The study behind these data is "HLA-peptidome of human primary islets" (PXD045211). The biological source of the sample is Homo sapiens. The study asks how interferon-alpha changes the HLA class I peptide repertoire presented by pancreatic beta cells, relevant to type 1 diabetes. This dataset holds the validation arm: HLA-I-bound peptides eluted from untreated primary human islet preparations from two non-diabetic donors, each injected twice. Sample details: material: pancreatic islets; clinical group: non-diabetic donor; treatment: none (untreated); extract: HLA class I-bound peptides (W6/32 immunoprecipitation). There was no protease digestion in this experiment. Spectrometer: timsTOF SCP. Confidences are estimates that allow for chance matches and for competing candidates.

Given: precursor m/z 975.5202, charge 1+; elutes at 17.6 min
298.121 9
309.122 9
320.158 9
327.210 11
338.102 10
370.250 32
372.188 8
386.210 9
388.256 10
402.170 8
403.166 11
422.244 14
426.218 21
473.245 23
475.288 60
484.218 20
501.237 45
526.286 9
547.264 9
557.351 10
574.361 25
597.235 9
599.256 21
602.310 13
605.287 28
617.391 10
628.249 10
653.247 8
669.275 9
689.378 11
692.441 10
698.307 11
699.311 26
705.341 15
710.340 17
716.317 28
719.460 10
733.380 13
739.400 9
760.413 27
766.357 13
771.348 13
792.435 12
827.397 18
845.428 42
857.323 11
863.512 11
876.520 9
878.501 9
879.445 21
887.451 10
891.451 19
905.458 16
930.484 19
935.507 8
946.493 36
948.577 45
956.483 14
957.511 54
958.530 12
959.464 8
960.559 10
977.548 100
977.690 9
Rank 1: SQADVSQKL [0.99]
Modified residues: none
Elemental formula: C40H70N12O16
Calculated mass: 974.5033 Da
Matched intensity: 34%
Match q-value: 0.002
Source protein: Leucine zipper putative tumor suppressor 3 (LZTS3, O60299)
Location: 459-467
Species: Homo sapiens
Marked peaks:
| m/z | ion |
|---|---|
| 370.25 | y3-H2O |
| 388.26 | y3 |
| 402.17 | b4 |
| 475.29 | y4 |
| 484.22 | b5-NH3 |
| 501.24 | b5 |
| 557.35 | y5-NH3 |
| 574.36 | y5 |
| 689.38 | y6 |
| 698.31 | b7-H2O |
| 699.31 | b7-NH3 |
| 716.32 | b7 |
| 760.41 | y7 |
| 827.40 | b8-NH3 |
| 957.51 | prec-H2O |
| 958.53 | prec-H2O isotope |